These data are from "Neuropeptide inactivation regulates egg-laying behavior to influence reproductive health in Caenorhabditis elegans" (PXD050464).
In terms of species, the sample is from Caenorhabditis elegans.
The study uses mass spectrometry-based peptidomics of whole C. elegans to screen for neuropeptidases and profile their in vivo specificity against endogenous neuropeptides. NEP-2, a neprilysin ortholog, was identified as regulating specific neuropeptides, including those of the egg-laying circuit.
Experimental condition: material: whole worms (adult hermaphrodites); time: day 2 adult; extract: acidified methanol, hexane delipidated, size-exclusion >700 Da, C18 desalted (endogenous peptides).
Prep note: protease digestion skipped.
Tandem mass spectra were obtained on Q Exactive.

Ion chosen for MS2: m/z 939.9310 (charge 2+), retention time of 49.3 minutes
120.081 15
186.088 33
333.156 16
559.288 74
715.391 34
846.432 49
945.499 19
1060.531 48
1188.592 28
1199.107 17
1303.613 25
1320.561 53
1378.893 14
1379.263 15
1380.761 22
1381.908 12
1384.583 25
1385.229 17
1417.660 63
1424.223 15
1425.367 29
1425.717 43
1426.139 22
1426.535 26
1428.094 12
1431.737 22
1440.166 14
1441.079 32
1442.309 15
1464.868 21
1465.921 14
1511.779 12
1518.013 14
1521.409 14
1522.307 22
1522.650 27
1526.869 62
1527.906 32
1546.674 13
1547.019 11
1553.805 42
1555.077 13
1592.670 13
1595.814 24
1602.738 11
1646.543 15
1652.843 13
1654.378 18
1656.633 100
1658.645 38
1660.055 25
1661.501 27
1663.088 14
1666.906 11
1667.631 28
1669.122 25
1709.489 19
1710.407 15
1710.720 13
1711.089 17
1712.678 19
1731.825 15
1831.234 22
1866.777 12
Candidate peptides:
#1 ANFENDQDVMRPPFQA: almost certain, 99%
Modifications: none; Matched intensity: 28%; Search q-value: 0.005; Source protein: Neuropeptide-Like Protein (nlp-17, O62455)
Assigned peaks:
| m/z | ion |
|---|---|
| 559.288 | y5 |
| 1417.660 | y12 |
| 1320.561 | b11 |
| 846.432 | y7 |
| 1060.531 | y9 |
| 715.391 | y6 |
| 186.088 | b2 |
| 1188.592 | y10 |
| 1303.613 | y11 |
| 945.499 | y8 |
| 333.156 | b3 |
| 120.081 | Imm-F |